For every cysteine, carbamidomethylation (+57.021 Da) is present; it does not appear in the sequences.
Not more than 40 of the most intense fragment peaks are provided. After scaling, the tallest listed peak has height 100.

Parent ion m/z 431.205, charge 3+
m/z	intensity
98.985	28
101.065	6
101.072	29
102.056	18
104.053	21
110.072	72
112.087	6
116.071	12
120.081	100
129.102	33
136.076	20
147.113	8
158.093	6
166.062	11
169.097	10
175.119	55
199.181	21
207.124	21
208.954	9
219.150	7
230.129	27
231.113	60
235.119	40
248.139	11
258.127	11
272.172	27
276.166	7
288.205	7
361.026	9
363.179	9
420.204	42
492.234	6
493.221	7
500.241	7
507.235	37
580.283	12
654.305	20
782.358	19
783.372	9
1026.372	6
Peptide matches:
1. QFPHQFSGGMR, 99%
Intensity explained: 59%; Bonds covered: 6 of 10; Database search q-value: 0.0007; Observed mass: 1290.593 Da
Assignments: a(1) 101.072; M immonium 104.053; H immonium 110.072; R-17 immonium 112.087; F immonium 120.081; y(1)-17 158.093; y(1) 175.119; internal PH-28 207.124; internal PH 235.119; a(2) 248.139; b(2)-18 258.127; y(3) 363.179; y(4) 420.204; b(4)-18 492.234; b(4)-17 493.221; y(5) 507.235; y(6) 654.305; y(7) 782.358

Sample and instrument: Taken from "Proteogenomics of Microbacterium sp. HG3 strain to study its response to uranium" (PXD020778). Organism(s): Microbacterium sp. Sample details: strain: HG3. The peptides come from proteins digested with trypsin. Instrument for these spectra: Q Exactive HF.